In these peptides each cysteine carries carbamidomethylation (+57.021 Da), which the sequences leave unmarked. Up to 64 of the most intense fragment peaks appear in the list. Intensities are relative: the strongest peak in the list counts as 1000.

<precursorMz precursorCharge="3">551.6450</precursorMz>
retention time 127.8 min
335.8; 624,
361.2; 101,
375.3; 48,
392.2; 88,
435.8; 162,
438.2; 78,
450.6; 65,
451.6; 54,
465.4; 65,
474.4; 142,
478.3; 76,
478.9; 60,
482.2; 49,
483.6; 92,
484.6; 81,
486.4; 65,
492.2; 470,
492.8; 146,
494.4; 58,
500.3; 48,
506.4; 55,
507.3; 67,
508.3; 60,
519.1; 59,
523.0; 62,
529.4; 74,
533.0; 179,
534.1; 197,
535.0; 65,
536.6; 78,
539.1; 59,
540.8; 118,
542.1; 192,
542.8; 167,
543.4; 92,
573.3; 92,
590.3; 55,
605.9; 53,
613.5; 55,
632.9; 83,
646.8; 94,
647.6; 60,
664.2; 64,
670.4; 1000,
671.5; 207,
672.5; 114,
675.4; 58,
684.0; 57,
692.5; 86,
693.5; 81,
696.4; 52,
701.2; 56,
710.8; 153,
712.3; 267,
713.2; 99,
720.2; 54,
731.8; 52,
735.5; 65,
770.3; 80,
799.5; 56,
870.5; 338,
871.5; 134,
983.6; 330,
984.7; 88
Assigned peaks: [(361.2, "y(3)+ +ADR"), (474.4, "y(4)+ +L"), (573.3, "y(5)+ +V"), (670.4, "y(6)+ +P"), (335.8, "y(6)++"), (392.2, "y(7)++ +L"), (500.3, "b(4)+"), (613.5, "b(5)+ +I"), (799.5, "b(7)+ +AD"), (870.5, "b(8)+ +A"), (435.8, "b(8)++"), (983.6, "b(9)+ +L"), (492.2, "b(9)++"), (540.8, "b(10)++ +P"), (590.3, "b(11)++ +V"), (646.8, "b(12)++ +L"), (671.5, "y(6)+ isotope"), (871.5, "b(8)+ isotope"), (984.7, "b(9)+ isotope")]
Interpretation: KEELIADALPVLADR, 99%
Calculated mass: 1651.9145 Da; Cleavages seen: 8 of 14; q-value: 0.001; From protein: Plakophilin-1 (PKP1, A0A8D0MVV2); Protein positions: 365-379; Species: Sus scrofa; Measured neutral mass: 1651.913 Da; Cleavage: one end was not made by the enzyme; Order not fixed by the main ion series: K1-L4, A6-D7, A13-R15

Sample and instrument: Organism(s): Sus scrofa domesticus. Recorded for this sample: material: decellularized breast fatty tissue extracellular matrix. The digestion used trypsin. The instrument used was LTQ Orbitrap Elite. Fragment masses are of low resolution, good to about 0.5 m/z.